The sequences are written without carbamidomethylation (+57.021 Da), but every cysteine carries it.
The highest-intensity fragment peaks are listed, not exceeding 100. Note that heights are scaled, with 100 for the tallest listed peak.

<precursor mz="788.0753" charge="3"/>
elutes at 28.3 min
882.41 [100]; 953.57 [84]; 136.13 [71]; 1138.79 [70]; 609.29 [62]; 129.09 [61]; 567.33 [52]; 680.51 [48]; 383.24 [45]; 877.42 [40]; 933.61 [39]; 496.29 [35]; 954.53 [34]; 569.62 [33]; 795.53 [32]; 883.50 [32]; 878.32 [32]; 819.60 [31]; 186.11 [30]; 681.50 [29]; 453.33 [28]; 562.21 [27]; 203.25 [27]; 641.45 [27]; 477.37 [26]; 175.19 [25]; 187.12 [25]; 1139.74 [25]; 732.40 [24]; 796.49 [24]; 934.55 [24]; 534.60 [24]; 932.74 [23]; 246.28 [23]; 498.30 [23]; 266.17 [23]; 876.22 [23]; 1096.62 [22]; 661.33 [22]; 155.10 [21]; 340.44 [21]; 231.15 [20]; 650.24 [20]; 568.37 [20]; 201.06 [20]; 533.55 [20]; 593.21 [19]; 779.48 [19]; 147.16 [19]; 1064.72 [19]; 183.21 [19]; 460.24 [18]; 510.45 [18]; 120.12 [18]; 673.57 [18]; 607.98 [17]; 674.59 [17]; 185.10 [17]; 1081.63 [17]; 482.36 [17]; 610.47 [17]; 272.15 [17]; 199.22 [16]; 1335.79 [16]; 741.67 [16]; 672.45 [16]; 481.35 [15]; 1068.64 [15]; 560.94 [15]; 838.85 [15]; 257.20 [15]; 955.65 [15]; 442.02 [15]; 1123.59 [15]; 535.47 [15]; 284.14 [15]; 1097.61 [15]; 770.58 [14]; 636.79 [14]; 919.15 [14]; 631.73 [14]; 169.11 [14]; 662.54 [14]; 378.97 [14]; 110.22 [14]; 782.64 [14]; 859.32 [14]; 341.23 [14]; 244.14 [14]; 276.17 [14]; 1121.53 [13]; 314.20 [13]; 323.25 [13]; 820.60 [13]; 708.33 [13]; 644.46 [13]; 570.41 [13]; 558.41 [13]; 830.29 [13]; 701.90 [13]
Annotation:
m/z 175.19: y1 +R
m/z 246.28: y2 +A
m/z 383.24: y3 +H
m/z 496.29: y4 +I
m/z 567.33: y5 +A
m/z 680.51: y6 +I
m/z 795.53: y7 +D
m/z 882.41: y8 +S
m/z 442.02: y8(2+)
m/z 953.57: y9 +A
m/z 1081.63: y10 +Q
m/z 1138.79: y11 +G
m/z 569.62: y11(2+)
m/z 877.42: y17(2+)
m/z 231.15: b2 +VM
m/z 481.35: b4 +IH
m/z 609.29: b5 +Q
m/z 819.60: b7 +PL
m/z 933.61: b9 +GG
m/z 1096.62: b10 +Y
m/z 641.45: b12(2+) +QG
m/z 203.25: a2
m/z 477.37: y9(2+) or y13(3+)
m/z 110.22: imm H
m/z 136.13: imm Y
m/z 568.37: y5 13C
m/z 610.47: b5 13C
m/z 820.60: b7 13C
m/z 883.50: y8 13C
m/z 934.55: b9 13C
m/z 954.53: y9 13C
m/z 1097.61: b10 13C
m/z 1139.74: y11 13C
Match: VMIHQPLGGYQGQASDIAIHAR
Chance of being right: 0.99
Lower-ranked matches: none close
Elemental formula: C103H164N32O30S
Share of listed intensity explained: 48%
Bonds covered: 17 of 21
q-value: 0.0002
Protein match: ATP-dependent Clp protease proteolytic subunit (clpP, P57547)
Location: 134-155
Precursor neutral mass: 2361.204 Da
Order not fixed by the main ion series: V1-M2, I3-H4, P6-L7

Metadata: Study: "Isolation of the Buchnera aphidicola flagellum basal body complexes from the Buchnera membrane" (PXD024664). The sample was obtained from Buchnera aphidicola str. APS (Acyrthosiphon pisum). Sample details: strain: APS (symbiont of Acyrthosiphon pisum); material: Buchnera cells isolated from pea aphids; host: Acyrthosiphon pisum line LSR1, 4th instar. Protease for the digest: trypsin. Mass spectrometer: Orbitrap Fusion. MS2 resolution: low (0.5 m/z tolerance).